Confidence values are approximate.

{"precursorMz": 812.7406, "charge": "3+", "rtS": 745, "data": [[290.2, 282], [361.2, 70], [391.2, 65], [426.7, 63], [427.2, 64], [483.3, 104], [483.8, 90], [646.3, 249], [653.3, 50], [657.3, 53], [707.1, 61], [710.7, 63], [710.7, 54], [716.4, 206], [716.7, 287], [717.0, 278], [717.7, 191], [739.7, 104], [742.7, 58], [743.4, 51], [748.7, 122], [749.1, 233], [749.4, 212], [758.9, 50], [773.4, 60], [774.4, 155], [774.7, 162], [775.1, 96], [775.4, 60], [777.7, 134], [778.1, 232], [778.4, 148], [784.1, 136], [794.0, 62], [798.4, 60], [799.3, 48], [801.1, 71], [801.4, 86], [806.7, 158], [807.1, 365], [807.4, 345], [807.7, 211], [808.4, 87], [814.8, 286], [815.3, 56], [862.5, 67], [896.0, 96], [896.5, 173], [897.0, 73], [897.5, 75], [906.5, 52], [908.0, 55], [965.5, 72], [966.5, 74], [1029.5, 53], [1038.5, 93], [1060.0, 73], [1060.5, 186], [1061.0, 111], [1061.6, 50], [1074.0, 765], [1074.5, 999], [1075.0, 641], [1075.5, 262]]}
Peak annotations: 290.2 y3, 361.2 y4, 426.7 b8++, 483.3 b9++, 646.3 y7, 716.7 b20+++, 749.1 b21+++, 774.4 y8, 778.1 b22+++, 784.1 y15-H2O++, 807.1 precursor-H2O+++, 896.0 b16++, 906.5 y17++, 965.5 b9, 1038.5 b19++, 1074.5 b20++
Putative peptide: DATHAERAIPVSREEKPTSAPSS
Estimated confidence: fairly high, 90%
Other possibilities: n/a
Modifications: none
Theoretical neutral mass: 2435.2041 Da
Explained intensity: 35%
Protein: Alpha-crystallin A chain (CRYAA, P02489)
Species: Homo sapiens
Observed mass: 2435.200 Da
Order taken from the database: D1-E6, R7-A8, P10-E15, P17-S19

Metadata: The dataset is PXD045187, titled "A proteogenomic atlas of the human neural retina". Origin (species): Homo sapiens. Retina homogenised, reduced/alkylated, in-solution digestion with trypsin, chymotrypsin or LysC+AspN; Evosep One C18 (30 samples/day), timsTOF Pro 2, positive mode dda-PASEF. Sample conditions: material: neural retina; clinical group: healthy (no visual impairment). The enzyme used for digestion was chymotrypsin. The experiment used timsTOF Pro 2 as its mass spectrometer. Fragment masses are of low resolution, good to about 0.5 m/z.